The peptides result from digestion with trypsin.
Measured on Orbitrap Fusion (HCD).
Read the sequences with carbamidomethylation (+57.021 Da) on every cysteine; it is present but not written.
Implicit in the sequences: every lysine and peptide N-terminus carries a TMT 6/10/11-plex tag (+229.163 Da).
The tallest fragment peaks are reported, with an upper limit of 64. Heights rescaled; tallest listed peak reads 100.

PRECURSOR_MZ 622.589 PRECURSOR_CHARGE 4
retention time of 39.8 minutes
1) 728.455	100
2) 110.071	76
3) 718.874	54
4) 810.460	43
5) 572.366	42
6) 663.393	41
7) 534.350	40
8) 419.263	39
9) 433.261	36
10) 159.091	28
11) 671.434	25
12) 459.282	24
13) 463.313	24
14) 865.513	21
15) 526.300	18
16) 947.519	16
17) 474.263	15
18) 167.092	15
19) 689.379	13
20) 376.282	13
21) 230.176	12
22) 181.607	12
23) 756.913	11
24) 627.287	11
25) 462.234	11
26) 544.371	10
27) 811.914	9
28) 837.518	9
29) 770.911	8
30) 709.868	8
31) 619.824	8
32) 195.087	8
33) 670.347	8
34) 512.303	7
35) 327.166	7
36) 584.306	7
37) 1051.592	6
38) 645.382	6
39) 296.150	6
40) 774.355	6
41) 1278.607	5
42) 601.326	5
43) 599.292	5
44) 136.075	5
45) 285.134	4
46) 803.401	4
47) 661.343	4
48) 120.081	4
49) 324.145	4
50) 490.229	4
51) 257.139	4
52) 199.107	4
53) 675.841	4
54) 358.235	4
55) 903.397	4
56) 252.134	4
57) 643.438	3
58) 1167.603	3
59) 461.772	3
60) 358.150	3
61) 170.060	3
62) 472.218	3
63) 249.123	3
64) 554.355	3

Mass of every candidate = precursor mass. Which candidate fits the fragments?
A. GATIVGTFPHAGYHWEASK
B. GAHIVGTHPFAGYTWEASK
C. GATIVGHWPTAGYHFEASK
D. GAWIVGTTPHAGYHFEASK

The answer is GATIVGHWPTAGYHFEASK, option C.

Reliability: confident
Peak annotations: imm(H) (110.071), imm(F) (120.081), imm(Y) (136.075), imm(W) (159.091), int(GH-CO) (167.092), int(GH) (195.087), int(PT) (199.107), int(HF-CO) (257.139), int(HF) (285.134), int(HW-CO) (296.150), int(HW) (324.145), int(PTAG) (327.166), int(GYH) (358.150), b2 (358.235), y1 (376.282), b7++ (433.261), b3 (459.282), y2 (463.313), y6++ (474.263), int(PTAGY) (490.229), b8++ (526.300), y3 (534.350), a4 (544.371), b4-H2O (554.355), b4 (572.366), y8++ (584.306), y9++ (619.824), int(PTAGYH) (627.287), a5 (643.438), y4-H2O (645.382), y10-H2O++ (661.343), y4 (663.393), y10++ (670.347), b5 (671.434), b12++ (689.379), y11-H2O++ (709.868), y11++ (718.874), b6 (728.455), b13++ (770.911), y12-NH3++ (803.401), y5 (810.460), y12++ (811.914), a7 (837.518), b7 (865.513), y6 (947.519), b8 (1051.592), y8 (1167.603)